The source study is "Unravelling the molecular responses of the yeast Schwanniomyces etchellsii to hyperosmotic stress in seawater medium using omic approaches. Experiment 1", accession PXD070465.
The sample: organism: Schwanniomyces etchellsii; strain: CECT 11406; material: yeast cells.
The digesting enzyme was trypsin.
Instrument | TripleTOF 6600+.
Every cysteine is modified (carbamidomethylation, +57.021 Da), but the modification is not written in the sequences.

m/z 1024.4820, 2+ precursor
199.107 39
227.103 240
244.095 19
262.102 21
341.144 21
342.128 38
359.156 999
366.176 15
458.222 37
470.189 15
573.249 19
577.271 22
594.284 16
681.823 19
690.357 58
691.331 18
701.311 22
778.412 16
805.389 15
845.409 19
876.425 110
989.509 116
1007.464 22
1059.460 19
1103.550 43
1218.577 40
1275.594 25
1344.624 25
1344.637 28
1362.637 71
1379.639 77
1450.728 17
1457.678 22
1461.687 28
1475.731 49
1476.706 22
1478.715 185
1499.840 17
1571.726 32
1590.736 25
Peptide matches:
#1 NPHDIIDAINDGSIDVPEN, 99%
Modified residues: none
Molecular formula: C86H134N24O34
Calculated mass: 2046.9494 Da
Precursor mass error: +0.0 ppm
Matched intensity: 81%
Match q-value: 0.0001
Peak assignments:
199.107 39 internal PE-CO
227.103 240 internal PE
244.095 19 y2-H2O+
262.102 21 y2+
341.144 21 y3-H2O+
342.128 38 y3-NH3+
359.156 999 y3+
366.176 15 internal HDI
458.222 37 y4+
470.189 15 unknown
573.249 19 y5+
577.271 22 b5+
594.284 16 unknown
681.823 19 b13++
690.357 58 b6+
691.331 18 unknown
701.311 22 unknown
778.412 16 unknown
805.389 15 b7+
845.409 19 b16++
876.425 110 b8+
989.509 116 b9+
1007.464 22 unknown
1059.460 19 y10+
1103.550 43 b10+
1218.577 40 b11+
1275.594 25 b12+
1344.624 25 b13-H2O+
1344.637 28 unknown
1362.637 71 b13+
1379.639 77 unknown
1450.728 17 unknown
1457.678 22 b14-H2O+
1461.687 28 unknown
1475.731 49 b14+
1476.706 22 unknown
1478.715 185 unknown
1499.840 17 unknown
1571.726 32 unknown
1590.736 25 b15+